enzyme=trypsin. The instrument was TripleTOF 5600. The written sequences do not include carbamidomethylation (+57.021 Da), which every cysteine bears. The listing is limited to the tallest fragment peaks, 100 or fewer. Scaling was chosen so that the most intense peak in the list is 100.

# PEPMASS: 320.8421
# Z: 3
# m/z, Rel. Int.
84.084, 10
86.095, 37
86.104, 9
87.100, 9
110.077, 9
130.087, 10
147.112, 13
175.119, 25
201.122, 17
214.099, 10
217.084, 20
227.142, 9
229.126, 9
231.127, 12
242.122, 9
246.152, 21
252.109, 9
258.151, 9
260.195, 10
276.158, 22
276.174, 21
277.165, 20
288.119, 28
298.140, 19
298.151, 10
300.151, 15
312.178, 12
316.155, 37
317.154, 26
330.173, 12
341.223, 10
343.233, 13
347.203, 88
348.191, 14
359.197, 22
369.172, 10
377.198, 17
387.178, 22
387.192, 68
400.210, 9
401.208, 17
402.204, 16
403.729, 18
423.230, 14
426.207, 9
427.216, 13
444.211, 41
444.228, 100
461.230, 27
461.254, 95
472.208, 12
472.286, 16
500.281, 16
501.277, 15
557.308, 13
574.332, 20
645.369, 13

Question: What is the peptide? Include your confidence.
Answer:
  VTDALNATR	very high

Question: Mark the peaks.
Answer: 86.095 -> Imm-L/I; 175.119 -> y1; 201.122 -> b2; 217.084 -> internal-TD; 231.127 -> y4^2; 258.151 -> y2-H2O; 288.119 -> internal-TDA; 298.140 -> b3-H2O; 316.155 -> b3; 330.173 -> y3-NH3; 347.203 -> y3; 369.172 -> b4-H2O; 387.192 -> b4; 444.228 -> y4-NH3; 461.254 -> y4; 500.281 -> b5; 557.308 -> y5-NH3; 574.332 -> y5; 645.369 -> y6

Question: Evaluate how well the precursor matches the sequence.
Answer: The calculated value is m/z 320.8418, and the resulting error is +0.9 ppm.

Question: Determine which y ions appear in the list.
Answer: y1, y3, y4, y5 and y6.